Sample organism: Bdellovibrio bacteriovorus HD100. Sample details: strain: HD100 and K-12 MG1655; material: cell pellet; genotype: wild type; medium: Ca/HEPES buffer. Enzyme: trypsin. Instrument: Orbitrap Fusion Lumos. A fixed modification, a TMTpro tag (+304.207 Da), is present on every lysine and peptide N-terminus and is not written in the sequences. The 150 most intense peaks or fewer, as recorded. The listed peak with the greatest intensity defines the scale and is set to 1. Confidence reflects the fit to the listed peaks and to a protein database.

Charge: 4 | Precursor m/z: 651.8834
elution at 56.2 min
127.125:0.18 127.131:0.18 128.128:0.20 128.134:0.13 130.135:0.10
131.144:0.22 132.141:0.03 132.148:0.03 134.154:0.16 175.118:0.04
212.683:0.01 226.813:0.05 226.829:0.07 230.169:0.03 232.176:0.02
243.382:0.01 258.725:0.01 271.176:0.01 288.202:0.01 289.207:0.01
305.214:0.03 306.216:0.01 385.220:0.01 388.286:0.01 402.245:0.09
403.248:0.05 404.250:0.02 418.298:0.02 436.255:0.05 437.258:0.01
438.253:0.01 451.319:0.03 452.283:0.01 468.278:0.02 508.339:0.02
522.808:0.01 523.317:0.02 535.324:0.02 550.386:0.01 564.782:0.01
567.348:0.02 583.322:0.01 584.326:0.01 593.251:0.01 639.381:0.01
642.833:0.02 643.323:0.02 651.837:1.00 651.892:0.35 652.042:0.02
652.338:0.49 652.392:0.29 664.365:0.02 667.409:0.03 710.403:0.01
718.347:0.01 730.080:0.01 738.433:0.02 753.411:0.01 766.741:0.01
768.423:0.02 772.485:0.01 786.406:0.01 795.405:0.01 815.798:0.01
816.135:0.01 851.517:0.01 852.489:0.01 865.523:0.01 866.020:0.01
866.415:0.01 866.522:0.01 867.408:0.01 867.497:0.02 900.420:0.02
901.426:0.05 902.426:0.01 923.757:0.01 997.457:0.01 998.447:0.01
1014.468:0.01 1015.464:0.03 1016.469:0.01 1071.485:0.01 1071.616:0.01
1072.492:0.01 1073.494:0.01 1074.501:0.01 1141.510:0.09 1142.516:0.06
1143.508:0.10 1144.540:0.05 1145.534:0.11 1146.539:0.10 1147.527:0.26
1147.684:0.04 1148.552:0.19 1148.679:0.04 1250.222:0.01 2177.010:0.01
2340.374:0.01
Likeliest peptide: LPASVEKPVAEHASEK
Probability correct: 90%
Also possible: n/a
Formula: C98[13C]21H197N23[15N]6O34; Mass error: -2.3 ppm; Cleavages seen: 7 of 15; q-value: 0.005; Protein match: Uncharacterized protein (Bd0225, Q6MR73); Protein positions: 612-627; Protein's organism: Bdellovibrio bacteriovorus
Explained peaks: 131.144 -> reporter; 128.128 -> reporter; 127.131 -> reporter; 127.125 -> reporter; 134.154 -> reporter; 128.134 -> reporter; 130.135 -> reporter; 305.214 -> intact tag; 132.148 -> reporter; 451.319 -> y1; 132.141 -> reporter; 667.409 -> b7^2; 738.433 -> y4; 418.298 -> b1; 438.253 -> y5^2; 866.020 -> b11^2 iso1; 865.523 -> b11^2; 852.489 -> y10^2; 866.522 -> b11^2 iso2; 772.485 -> b5; 306.216 -> intact tag iso1